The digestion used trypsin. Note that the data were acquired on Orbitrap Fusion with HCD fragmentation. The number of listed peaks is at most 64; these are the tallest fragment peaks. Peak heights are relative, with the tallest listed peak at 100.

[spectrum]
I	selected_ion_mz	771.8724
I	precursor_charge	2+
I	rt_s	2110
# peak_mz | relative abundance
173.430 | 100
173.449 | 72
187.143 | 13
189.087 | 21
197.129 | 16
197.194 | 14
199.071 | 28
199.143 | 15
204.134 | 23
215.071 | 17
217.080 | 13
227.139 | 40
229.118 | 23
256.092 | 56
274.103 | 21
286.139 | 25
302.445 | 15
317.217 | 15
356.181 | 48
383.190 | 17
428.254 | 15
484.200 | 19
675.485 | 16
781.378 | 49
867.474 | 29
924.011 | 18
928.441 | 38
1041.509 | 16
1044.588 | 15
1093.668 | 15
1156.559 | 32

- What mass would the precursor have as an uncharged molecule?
  It is 1541.730 Da, since (m/z − 1.00728) × 2 gives that value.

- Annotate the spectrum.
  204.134 y2 +GK | 317.217 y3 +L | 781.378 y7 | 928.441 y8 +F | 1041.509 y9 +L | 1156.559 y10 +D | 217.080 b2 +DT | 274.103 b3 +G | 428.254 y4-H2O | 199.071 b2-H2O | 256.092 b3-H2O | 484.200 b5-H2O | 189.087 a2 | 229.118 internal ID | 286.139 internal GID

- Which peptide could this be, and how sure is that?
  DTGIDLFGYDELGK
Probability correct: 99%

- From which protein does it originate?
  Pyruvate carboxylase (pycA, Q18CA4), residues 790 to 803.

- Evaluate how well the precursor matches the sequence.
  The calculated m/z comes out at 771.8698, for an error of +3.4 ppm.

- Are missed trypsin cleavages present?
  It has none.

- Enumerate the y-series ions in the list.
  y2, y3, y7, y8, y9 and y10.